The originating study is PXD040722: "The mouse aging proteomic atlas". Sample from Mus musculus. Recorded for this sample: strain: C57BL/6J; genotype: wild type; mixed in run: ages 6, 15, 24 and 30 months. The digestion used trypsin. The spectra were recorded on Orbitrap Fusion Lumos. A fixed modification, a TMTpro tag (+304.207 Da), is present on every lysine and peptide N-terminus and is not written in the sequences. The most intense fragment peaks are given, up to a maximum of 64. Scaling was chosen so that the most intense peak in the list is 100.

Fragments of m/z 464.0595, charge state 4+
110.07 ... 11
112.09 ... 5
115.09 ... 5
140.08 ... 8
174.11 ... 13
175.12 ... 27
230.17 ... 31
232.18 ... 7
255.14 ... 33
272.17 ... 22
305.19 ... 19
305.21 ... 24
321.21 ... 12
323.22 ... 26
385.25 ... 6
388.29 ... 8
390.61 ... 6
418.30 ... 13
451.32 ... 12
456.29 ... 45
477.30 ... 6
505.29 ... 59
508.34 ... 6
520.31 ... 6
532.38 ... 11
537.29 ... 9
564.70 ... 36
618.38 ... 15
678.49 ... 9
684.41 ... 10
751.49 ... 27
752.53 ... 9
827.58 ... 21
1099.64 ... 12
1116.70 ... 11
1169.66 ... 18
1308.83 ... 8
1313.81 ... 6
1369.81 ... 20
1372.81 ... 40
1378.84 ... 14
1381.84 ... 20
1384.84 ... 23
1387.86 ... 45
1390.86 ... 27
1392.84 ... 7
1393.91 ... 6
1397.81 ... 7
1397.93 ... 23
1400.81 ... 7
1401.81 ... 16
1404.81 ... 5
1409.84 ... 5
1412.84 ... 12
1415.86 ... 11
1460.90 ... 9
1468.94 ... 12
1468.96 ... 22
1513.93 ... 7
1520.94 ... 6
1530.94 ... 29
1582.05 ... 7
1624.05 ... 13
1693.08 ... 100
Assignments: y4 at 456.29; y2-NH3 at 255.14; y1 at 175.12; cleaved tag at 305.21; b4 at 1397.93; b5 at 1468.96; y2 at 272.17; y7 at 1116.70; y6 at 684.41; b6 at 1582.05; y3 at 385.25; b2+++ at 390.61; imm. R-NH3 at 112.09
Peptide candidates:
1) KKVEALPR: 99%
Molecular formula: C66[13C]21H152N16[15N]6O20; Intensity explained: 22%; Protein match: Ladinin-1 (Lad1, P57016); Protein positions: 134-141; Protein's organism: Mus musculus; Neutral mass: 1852.209 Da; Order not shown by the fragments: V3-E4